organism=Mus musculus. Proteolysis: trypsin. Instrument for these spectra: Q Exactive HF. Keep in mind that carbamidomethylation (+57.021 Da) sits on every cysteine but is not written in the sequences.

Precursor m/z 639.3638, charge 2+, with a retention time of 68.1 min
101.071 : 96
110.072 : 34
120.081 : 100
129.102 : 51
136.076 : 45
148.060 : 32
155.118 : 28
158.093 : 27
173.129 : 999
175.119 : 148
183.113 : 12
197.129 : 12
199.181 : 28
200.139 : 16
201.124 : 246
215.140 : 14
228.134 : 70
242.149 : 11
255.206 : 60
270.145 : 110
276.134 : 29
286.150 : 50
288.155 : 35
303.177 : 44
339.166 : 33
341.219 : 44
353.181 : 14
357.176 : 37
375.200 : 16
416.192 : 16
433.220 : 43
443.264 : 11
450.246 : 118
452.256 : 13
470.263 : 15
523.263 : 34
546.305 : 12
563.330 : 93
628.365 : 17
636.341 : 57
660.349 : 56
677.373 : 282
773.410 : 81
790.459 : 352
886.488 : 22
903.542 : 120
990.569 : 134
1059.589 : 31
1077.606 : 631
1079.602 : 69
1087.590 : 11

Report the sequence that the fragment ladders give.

Precursor at m/z 639.3638 and 2+, hence neutral mass 1276.713 Da.

Reading from the C-terminal end, the y series starts at water plus a proton (19.018):
y1 175.119: +156.101 = R
y2 303.177: +128.058 = Q
y3 450.246: +147.069 = F
y4 563.330: +113.084 = L/I
y5 677.373: +114.043 = N
y6 790.459: +113.086 = L/I
y7 903.542: +113.083 = L/I
y8 990.569: +87.027 = S
y9 1077.606: +87.037 = S
The whole peptide (MH+) lies 200.11 above the last y ion, matching a gap that could be L/I + S, or T + V

The b ions, taken from the N-terminus, build up from a proton (1.007):
b2 201.124: +200.117 = a gap that could be L/I + S, or T + V
b3 288.155: +87.031 = S

Sequence with mass gaps: [200.117]SSLLNLFQR. L = Leu or Ile.

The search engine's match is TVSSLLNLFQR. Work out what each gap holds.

TV accounts for the 200.117 gap (calc. 200.116).
The peptide's calculated mass is 1276.714 Da.

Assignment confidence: high, 99%
Peak labels: imm. Q at 101.071, imm. F at 120.081, y1-NH3+ at 158.093, a2+ at 173.129, y1+ at 175.119, b2-H2O+ at 183.113, internal LN-CO at 200.139, b2+ at 201.124, internal LN at 228.134, b3-H2O+ at 270.145, internal FQ at 276.134, y2-NH3+ at 286.150, b3+ at 288.155, y2+ at 303.177, internal LLN at 341.219, b4-H2O+ at 357.176, internal NLF at 375.200, y3-NH3+ at 433.220, y3+ at 450.246, b5-H2O+ at 470.263, y4-NH3+ at 546.305, y4+ at 563.330, y5-NH3+ at 660.349, y5+ at 677.373, y6+ at 790.459, y7+ at 903.542, y8+ at 990.569, y9-H2O+ at 1059.589, y9+ at 1077.606